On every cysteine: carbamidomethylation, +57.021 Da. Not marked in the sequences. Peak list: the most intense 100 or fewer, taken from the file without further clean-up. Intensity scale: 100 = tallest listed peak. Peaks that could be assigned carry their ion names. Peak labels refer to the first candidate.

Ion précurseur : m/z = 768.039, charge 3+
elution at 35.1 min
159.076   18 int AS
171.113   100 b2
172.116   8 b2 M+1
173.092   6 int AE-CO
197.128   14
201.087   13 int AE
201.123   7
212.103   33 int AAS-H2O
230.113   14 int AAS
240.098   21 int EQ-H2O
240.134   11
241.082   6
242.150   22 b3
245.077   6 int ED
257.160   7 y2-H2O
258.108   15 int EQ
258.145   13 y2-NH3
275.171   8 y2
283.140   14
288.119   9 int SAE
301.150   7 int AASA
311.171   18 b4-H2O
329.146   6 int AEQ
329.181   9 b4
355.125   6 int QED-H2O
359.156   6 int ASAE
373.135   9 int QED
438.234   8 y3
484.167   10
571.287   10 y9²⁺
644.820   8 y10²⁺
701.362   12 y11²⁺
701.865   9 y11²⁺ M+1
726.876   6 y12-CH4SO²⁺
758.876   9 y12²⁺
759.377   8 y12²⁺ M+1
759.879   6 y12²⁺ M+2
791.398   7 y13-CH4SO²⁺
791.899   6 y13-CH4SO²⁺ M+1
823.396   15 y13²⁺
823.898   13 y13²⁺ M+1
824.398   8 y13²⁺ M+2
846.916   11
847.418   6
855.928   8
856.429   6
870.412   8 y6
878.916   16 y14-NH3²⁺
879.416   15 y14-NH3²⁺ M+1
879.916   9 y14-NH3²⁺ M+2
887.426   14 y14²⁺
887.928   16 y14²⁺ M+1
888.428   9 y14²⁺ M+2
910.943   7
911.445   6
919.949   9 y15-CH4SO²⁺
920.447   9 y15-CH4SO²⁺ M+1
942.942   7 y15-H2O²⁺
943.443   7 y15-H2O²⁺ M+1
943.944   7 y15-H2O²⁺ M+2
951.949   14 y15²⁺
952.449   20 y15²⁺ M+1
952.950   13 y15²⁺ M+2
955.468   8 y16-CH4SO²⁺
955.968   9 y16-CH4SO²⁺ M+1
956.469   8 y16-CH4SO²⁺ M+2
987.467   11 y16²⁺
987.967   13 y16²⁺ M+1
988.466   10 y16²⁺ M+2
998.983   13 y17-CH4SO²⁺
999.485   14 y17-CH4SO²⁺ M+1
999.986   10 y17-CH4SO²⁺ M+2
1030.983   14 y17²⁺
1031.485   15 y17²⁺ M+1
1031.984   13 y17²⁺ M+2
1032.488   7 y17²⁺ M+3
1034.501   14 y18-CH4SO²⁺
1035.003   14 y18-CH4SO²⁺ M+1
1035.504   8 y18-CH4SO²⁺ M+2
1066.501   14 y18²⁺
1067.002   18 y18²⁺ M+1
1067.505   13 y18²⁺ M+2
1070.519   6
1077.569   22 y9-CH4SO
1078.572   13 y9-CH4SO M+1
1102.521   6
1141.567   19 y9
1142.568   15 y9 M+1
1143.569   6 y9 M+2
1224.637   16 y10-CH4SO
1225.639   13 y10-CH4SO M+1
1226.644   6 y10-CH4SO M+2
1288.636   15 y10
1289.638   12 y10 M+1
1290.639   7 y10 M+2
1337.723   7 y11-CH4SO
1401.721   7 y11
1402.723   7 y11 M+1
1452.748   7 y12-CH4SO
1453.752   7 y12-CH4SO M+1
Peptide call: VAASAEQEDLFGTIREM(+15.99)YQK (99%)
Molecular formula: C99H156N26O35S
Matched intensity: 90%
Bonds covered: 13 of 19
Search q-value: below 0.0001
From protein: Ribosome-associated inhibitor A (raiA, B6EGD2)
Protein positions: 63-82
Species: Aliivibrio salmonicida
Order not fixed by the main ion series: V1-A2, G12-I14, R15-M17, Q19-K20

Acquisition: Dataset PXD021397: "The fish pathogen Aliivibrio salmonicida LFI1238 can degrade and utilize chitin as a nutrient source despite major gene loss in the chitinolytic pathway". Origin (species): Aliivibrio salmonicida LFI1238. Cultures in minimal medium with 1% beta-chitin harvested at mid-exponential phase; supernatant, pellet and chitin-bound fractions; BugBuster lysis, TCA precipitation, short SDS-gel cleanup, in-gel trypsin digestion, C18 ZipTip; label-free LC-MS/MS on Q Exactive. The sample: strain: LFI1238; medium: minimal medium with 1% beta-chitin as sole carbon source; time: mid-exponential phase. enzyme=trypsin. Peptides were fragmented with HCD and the spectra were recorded on Q Exactive.